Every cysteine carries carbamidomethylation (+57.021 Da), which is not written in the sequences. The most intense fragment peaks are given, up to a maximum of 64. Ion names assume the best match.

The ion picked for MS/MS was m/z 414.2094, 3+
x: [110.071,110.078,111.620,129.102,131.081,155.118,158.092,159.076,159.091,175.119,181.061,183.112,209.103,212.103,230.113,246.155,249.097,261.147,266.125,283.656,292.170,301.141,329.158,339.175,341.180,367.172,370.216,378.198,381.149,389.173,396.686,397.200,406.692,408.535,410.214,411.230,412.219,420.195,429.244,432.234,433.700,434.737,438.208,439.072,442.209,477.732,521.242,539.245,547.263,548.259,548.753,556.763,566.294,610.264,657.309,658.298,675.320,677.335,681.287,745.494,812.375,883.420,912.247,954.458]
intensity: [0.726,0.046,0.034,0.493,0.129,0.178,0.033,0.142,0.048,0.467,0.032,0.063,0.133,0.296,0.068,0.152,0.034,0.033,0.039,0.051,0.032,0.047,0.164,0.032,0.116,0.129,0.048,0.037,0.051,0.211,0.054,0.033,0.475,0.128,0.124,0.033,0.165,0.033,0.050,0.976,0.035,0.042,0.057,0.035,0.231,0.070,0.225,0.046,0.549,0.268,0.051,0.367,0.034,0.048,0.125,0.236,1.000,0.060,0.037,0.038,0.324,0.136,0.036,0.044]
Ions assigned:
mz,ion
175.119,y1
246.155,y2
432.234,y3
547.263,y4
675.320,y5
812.375,y6
406.692,y6++
883.420,y7
442.209,y7++
954.458,y8
477.732,y8++
521.242,y9++
556.763,y10++
429.244,b5
566.294,b6
283.656,b6++
158.092,y1-NH3
657.309,y5-H2O
658.298,y5-NH3
329.158,y5-H2O++
433.700,y7-NH3++
548.259,y10-NH3++
183.112,b2-NH3
341.180,b4-NH3
411.230,b5-H2O
412.219,b5-NH3
677.335,b7-NH3
339.175,b7-NH3++
396.686,b8-NH3++
408.535,precursor-NH3+++
131.081,internal-AS-CO
159.076,internal-AS
209.103,internal-AH
212.103,internal-ASA-H2O
230.113,internal-ASA
266.125,internal-HQ
367.172,internal-SAAH
381.149,internal-HQD
110.071,imm. H
159.091,imm. W
First choice: KASAAHQDWAR
ID confidence: very high
Calculated monoisotopic mass: 1239.6109 Da | Error: -3.6 ppm | Share of listed intensity explained: 82% | Protein: Fibronectin type III domain-containing protein 11 (FNDC11, Q9BVV2) | Position in protein: 215-225 | Taxon: Homo sapiens | Observed mass: 1239.606 Da

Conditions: Biological source: Homo sapiens. The enzyme used for digestion was trypsin. Fragmentation method: HCD.